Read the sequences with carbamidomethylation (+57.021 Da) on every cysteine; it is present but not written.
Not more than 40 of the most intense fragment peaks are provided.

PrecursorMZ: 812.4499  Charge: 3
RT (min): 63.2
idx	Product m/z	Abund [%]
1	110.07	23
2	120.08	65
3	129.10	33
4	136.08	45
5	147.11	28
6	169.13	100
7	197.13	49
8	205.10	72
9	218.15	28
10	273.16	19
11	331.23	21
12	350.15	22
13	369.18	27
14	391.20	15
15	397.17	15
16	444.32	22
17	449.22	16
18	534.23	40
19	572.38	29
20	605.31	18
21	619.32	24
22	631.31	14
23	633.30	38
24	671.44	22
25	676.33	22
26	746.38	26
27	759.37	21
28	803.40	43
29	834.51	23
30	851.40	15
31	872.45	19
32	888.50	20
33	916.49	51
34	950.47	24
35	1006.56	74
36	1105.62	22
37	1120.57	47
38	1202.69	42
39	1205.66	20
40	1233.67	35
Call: FGLPSPDHVLGLPVGN[+0.9840]YVQLLAK - very strong, 99%
Molecular formula: C115H179N27O31; Precursor mass error: +0.8 ppm; Backbone bonds with an ion: 14 of 22; Order taken from the database: F1-G2, L3-H8, L10-G11, G15-N16
Annotated peaks: 110.07 immonium H; 120.08 immonium F; 129.10 y1-H2O+; 136.08 immonium Y; 147.11 y1+; 169.13 internal PV-CO; 197.13 internal PV; 205.10 b2+; 218.15 y2+; 331.23 y3+; 350.15 internal PDH; 369.18 internal PVGN[+0.9840]; 391.20 internal YVQ; 397.17 internal PSPD; 444.32 y4+; 449.22 internal PDHV; 534.23 internal PSPDH; 572.38 y5+; 631.31 internal PVGN[+0.9840]YV; 633.30 internal PSPDHV; 671.44 y6+; 834.51 y7+; 851.40 b8+; 950.47 b9+; 1006.56 y9+; 1105.62 y10+; 1120.57 b11+; 1202.69 y11+; 1205.66 a12+; 1233.67 b12+

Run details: The analysed material came from Homo sapiens. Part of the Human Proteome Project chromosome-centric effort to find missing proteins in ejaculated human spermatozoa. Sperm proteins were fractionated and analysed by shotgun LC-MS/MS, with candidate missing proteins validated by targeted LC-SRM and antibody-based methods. Proteins were proteolysed with trypsin. The data were collected using HCD fragmentation.